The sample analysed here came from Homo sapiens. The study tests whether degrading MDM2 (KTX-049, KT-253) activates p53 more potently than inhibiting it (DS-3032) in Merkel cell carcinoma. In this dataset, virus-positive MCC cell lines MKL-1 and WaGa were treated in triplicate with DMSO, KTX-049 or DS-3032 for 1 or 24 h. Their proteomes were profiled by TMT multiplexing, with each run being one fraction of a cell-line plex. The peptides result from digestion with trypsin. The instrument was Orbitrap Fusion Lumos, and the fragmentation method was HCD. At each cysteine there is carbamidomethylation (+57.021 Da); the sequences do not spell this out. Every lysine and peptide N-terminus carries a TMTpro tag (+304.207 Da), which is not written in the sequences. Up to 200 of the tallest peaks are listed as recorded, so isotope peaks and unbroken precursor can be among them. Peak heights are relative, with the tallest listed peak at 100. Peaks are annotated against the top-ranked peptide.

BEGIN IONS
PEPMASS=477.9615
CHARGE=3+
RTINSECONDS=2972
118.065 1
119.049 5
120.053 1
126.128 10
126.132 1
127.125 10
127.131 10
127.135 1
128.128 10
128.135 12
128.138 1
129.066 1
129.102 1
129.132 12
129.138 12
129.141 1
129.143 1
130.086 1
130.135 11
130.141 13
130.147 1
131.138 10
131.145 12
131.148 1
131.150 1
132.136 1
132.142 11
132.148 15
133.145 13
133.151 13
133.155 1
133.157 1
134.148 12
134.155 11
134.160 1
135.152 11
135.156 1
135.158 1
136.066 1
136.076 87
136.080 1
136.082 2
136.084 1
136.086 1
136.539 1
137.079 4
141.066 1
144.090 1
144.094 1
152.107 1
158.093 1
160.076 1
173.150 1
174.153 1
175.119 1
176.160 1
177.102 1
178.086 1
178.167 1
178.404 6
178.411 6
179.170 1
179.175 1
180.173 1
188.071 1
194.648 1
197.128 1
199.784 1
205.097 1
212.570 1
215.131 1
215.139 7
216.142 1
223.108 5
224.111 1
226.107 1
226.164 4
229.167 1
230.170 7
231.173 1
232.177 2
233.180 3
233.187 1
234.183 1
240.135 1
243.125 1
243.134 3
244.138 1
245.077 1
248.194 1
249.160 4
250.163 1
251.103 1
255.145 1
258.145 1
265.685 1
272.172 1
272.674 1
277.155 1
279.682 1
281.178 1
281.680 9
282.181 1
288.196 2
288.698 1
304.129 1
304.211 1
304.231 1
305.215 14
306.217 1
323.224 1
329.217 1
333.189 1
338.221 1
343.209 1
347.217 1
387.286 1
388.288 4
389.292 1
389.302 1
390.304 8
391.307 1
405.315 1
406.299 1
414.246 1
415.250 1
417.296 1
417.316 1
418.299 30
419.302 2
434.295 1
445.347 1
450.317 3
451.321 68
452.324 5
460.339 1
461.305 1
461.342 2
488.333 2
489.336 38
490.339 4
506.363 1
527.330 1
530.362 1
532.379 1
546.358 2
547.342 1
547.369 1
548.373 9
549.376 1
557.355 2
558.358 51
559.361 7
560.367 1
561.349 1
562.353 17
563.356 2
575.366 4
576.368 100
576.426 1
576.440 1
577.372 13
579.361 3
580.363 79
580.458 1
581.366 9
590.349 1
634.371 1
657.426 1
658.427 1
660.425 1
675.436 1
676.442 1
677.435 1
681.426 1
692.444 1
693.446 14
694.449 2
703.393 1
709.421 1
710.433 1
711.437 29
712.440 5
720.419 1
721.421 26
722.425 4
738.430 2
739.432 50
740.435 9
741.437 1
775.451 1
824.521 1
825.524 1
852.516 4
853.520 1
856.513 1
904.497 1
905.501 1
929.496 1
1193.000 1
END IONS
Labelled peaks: reporter (126.128); reporter (126.132); reporter (127.125); reporter (127.131); reporter (127.135); reporter (128.128); reporter (128.135); reporter (128.138); reporter (129.132); reporter (129.138); reporter (129.141); reporter (129.143); reporter (130.135); reporter (130.141); reporter (130.147); reporter (131.138); reporter (131.145); reporter (131.148); reporter (131.150); reporter (132.136); reporter (132.142); reporter (132.148); reporter (133.145); reporter (133.151); reporter (133.155); reporter (133.157); reporter (134.148); reporter (134.155); reporter (134.160); reporter (135.152); reporter (135.156); reporter (135.158); imm(Y) (136.076); internal-LE-CO (215.139); internal-LE-CO M+1 (216.142); internal-SY-CO (223.108); internal-SY-CO M+1 (224.111); y1++ (226.164); internal-LE (243.134); internal-LE M+1 (244.138); internal-YL-CO (249.160); internal-YL-CO M+1 (250.163); internal-SY (251.103); internal-YL (277.155); y2-H2O++ (281.680); y2-H2O++ M+1 (282.181); whole tag (305.215); whole tag M+1 (306.217); y3-H2O++ (338.221); a1 (390.304); a1 M+1 (391.307); b1 (418.299); b1 M+1 (419.302); y1-NH3 (434.295); y1 (451.321); y1 M+1 (452.324); a2 (461.342); b2 (489.336); b2 M+1 (490.339); a3 (548.373); a3 M+1 (549.376); b3-H2O (558.358); b3-H2O M+1 (559.361); b3-H2O M+2 (560.367); y2-H2O (562.353); y2-H2O M+1 (563.356); b3 (576.368); b3 M+1 (577.372); y2 (580.363); y2 M+1 (581.366); y3-H2O (675.436); y3-H2O M+1 (676.442); y3 (693.446); y3 M+1 (694.449); a4 (711.437); a4 M+1 (712.440); b4-H2O (721.421); b4-H2O M+1 (722.425); b4 (739.432); b4 M+1 (740.435); b4 M+2 (741.437); a5 (824.521); a5 M+1 (825.524); b5 (852.516); b5 M+1 (853.520); y4 (856.513)
Interpretation: LASYLEK, 0.98
Modifications: only the fixed ones
Precursor mass error: -0.2 ppm
Explained intensity: 90%
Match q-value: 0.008
Observed mass: 1430.863 Da
Order not shown by the fragments: none